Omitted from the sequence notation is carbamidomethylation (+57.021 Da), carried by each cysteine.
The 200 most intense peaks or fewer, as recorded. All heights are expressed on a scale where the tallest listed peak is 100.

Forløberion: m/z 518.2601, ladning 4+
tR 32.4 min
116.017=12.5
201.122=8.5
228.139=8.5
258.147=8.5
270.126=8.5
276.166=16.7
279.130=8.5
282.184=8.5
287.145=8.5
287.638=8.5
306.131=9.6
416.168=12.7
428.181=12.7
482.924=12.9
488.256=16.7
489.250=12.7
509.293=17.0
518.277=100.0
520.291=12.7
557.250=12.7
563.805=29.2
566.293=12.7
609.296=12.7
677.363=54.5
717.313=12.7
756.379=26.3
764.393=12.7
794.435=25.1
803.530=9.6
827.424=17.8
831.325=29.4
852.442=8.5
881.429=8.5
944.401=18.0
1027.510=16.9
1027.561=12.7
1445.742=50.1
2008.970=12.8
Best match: KCGGPGCGGLVTVAHSAWQK
Posterior probability: 90%
PTMs: only the fixed ones
Chemical formula: C88H140N28O26S2
Monoisotopic mass: 2068.9935 Da
Precursor error: +8.6 ppm
Protein's organism: Mus musculus
Neutral mass: 2069.011 Da
Assignments: 258.147 y2-NH3; 270.126 b6-H2O²⁺; 279.130 b6²⁺; 416.168 b9²⁺; 557.250 b6; 563.805 y10²⁺; 677.363 y13²⁺; 756.379 y6; 827.424 y7; 831.325 b9; 944.401 b10

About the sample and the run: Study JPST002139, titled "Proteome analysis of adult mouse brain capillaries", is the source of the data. The sample originates from Mus musculus. Recorded for this sample: time: adult. The protease used was trypsin. Mass spectrometer used: TripleTOF 5600.